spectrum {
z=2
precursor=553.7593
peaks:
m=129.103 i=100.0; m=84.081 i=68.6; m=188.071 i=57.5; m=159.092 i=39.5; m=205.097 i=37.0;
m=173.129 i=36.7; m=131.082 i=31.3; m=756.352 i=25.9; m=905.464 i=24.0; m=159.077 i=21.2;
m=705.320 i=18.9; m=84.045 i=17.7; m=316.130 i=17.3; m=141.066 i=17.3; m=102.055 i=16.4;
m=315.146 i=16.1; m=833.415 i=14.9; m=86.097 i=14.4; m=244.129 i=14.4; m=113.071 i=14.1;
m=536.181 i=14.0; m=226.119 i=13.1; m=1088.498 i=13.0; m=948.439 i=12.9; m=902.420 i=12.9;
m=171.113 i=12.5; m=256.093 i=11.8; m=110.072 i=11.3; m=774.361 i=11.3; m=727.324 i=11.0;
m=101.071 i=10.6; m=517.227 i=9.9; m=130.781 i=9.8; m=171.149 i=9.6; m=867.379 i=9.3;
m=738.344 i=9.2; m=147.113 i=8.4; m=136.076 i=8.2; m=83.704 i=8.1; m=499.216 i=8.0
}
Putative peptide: GTDKDKEQW
Confidence: 0.99
Chemical formula: C47H71N13O18
Calculated monoisotopic mass: 1105.5040 Da
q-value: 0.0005
Protein: L-lactate dehydrogenase A chain (LDHA, P00338)
Location: 219-227
Taxon: Homo sapiens
Precursor neutral mass: 1105.504 Da
Ions assigned: 84.05 (imm(E-H2O)) | 84.08 (imm(K-NH3)) | 101.07 (imm(Q)) | 102.06 (imm(E)) | 131.08 (a2) | 141.07 (b2-H2O) | 159.08 (b2) | 159.09 (imm(W)) | 205.10 (y1) | 256.09 (b3-H2O) | 315.15 (y2-H2O) | 316.13 (y2-NH3) | 499.22 (b5-H2O) | 517.23 (b5) | 705.32 (y5) | 756.35 (b7-H2O) | 774.36 (b7) | 833.42 (y6) | 902.42 (b8) | 948.44 (y7)

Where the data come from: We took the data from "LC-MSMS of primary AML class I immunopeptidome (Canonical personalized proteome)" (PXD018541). Species: Homo sapiens. Recorded for this sample: material: leukemic blasts; clinical group: acute myeloid leukemia; extract: MHC class I peptides. No protease digestion was performed before the peptides were measured. Spectra from Q Exactive HF.